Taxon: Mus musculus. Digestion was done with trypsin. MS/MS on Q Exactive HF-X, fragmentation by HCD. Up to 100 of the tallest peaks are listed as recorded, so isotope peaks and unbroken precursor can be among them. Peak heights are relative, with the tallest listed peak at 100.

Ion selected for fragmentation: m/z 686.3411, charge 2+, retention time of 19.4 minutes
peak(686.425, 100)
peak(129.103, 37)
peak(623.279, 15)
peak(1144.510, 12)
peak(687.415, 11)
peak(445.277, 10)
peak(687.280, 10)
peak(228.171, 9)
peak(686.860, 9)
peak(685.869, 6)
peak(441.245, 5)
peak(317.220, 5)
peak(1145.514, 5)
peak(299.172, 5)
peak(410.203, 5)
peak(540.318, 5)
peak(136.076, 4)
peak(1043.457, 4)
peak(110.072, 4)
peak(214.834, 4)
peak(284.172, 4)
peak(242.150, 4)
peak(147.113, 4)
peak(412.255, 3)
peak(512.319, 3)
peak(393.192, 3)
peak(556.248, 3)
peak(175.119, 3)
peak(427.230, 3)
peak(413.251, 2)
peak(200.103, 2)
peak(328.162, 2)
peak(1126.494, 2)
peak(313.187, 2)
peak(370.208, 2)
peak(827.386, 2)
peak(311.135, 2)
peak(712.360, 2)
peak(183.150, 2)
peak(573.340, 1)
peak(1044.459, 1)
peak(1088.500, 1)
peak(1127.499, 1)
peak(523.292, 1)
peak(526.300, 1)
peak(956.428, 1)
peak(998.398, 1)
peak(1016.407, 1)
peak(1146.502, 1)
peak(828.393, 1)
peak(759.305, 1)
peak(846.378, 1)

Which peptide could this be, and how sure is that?
VKTSEDADELHK
Conf.: 0.99

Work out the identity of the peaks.
immonium H	110.07
y1-H2O+	129.10
y1+	147.11
b2+	228.17
y2+	284.17
y4+	526.30
y6+	712.36
y7+	827.39
y7+ 13C	828.39
b8+	846.38
y8+	956.43
y9+	1043.46
y9+ 13C	1044.46
b10+	1088.50
y10-H2O+	1126.49
y10-H2O+ 13C	1127.50
y10+	1144.51
y10+ 13C	1145.51